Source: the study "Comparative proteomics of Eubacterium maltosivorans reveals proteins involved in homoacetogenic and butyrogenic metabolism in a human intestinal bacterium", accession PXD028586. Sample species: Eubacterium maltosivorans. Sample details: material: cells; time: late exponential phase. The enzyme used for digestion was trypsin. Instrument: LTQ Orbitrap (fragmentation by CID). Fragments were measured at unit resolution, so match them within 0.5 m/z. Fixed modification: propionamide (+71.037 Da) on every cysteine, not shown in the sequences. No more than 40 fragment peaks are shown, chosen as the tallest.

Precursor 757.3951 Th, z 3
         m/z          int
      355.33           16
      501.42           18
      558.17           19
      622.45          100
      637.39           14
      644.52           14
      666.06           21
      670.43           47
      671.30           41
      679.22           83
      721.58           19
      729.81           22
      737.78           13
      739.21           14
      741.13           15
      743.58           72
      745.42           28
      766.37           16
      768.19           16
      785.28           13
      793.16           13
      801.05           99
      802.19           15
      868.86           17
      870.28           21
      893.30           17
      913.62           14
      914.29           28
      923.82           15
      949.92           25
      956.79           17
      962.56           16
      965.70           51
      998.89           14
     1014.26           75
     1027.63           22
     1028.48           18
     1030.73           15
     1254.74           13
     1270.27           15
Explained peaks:
y6: 670.43
y7 +D: 785.28
y8 +E: 914.29
y9 +L: 1027.63
y17^2: 965.70
b9^2: 501.42
b10^2 +L: 558.17
b11^2 +E: 622.45
b12^2 +L: 679.22
b13^2 +E: 743.58
b14^2 +D: 801.05
b16^2 +PS: 893.30
b17^2 +L: 949.92
b18^2 +E: 1014.26
y3-18: 355.33
y9 iso1: 1028.48
Proposed sequence: NLLHISHEGLELEDPSLEPK (prob. 99%)
Modifications: none
Elemental formula: C100H160N26O34
Theoretical neutral mass: 2269.1590 Da
Matched intensity: 63%
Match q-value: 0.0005
Organism: Eubacterium maltosivorans
Precursor neutral mass: 2269.163 Da